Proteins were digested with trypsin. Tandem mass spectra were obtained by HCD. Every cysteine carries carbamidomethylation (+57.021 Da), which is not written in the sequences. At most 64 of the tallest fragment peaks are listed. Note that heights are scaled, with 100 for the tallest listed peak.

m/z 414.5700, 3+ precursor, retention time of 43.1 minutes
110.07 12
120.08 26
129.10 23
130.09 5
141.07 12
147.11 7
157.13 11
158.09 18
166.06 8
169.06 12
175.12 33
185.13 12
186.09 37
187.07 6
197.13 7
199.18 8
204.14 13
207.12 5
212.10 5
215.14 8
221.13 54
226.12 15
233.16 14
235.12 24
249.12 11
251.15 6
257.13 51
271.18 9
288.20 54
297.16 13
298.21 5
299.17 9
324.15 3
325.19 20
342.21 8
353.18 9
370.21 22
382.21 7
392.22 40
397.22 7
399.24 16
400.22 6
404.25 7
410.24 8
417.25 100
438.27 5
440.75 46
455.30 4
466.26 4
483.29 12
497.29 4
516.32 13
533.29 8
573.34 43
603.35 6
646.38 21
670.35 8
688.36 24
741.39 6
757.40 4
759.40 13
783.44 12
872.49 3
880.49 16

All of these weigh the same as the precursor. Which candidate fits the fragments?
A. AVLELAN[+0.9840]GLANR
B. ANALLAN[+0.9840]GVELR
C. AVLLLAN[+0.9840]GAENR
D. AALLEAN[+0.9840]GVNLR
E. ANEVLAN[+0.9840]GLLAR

Choice B (ANALLAN[+0.9840]GVELR). b and y ions matched to peaks: 1 for A, 12 for B, 1 for C, 3 for D and 2 for E.

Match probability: 0.99
Interpreted peaks:
- 157.13: internal-AL-CO
- 158.09: a2
- 169.06: b2-NH3
- 175.12: y1
- 185.13: internal-AL
- 186.09: b2
- 187.07: internal-AN[+0.9840]
- 257.13: b3
- 271.18: y2-NH3
- 288.20: y2
- 298.21: internal-ALL
- 299.17: internal-NAL
- 342.21: a4
- 353.18: b4-NH3
- 370.21: b4
- 399.24: y3-H2O
- 400.22: y3-NH3
- 417.25: y3
- 455.30: a5
- 466.26: b5-NH3
- 483.29: b5
- 516.32: y4
- 573.34: y5
- 670.35: y6-H2O
- 688.36: y6
- 741.39: y7-H2O
- 759.40: y7
- 872.49: y8